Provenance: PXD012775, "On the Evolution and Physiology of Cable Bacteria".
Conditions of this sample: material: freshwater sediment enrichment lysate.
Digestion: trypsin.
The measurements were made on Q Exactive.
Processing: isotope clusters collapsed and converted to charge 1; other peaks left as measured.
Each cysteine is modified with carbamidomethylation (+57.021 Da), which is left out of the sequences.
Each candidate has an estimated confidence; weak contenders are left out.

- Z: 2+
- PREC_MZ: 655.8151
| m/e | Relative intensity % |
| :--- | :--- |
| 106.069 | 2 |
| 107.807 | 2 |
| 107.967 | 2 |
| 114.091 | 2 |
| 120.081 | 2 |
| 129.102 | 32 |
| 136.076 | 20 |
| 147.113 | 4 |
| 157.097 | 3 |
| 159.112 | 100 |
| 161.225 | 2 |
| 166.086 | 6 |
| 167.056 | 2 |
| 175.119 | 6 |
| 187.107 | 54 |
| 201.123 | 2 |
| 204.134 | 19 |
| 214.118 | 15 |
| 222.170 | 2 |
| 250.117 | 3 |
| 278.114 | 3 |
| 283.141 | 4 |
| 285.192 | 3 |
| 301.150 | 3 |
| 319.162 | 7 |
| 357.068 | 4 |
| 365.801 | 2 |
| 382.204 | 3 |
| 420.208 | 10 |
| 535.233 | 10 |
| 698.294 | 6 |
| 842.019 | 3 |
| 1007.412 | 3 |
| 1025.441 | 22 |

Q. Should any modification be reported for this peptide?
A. No reportable modification.

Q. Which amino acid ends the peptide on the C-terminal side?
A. It is lysine (K).

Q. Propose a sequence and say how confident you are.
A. SVVGGVNYDTDGK
Confidence: 99%
Next best: nothing close

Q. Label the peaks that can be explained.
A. 129.102 = y_1-H2O+, 136.076 = Imm-Y, 147.113 = y_1+, 157.097 = int. VG, 159.112 = a_2+, 187.107 = b_2+, 204.134 = y_2+, 214.118 = int. VN, 250.117 = int. NY-CO, 278.114 = int. NY, 301.150 = y_3-H2O+, 319.162 = y_3+, 382.204 = b_5-H2O+, 420.208 = y_4+, 535.233 = y_5+, 698.294 = y_6+, 1025.441 = y_10+

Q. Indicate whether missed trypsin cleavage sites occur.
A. No missed cleavages.

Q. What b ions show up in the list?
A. b2.

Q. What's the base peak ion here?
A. m/z 159.112 corresponds to a_2+, i.e. the first 2 residues (SV), charge 1+, minus CO.

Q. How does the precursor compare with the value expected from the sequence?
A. Theoretical m/z 655.8148; mass error +0.5 ppm.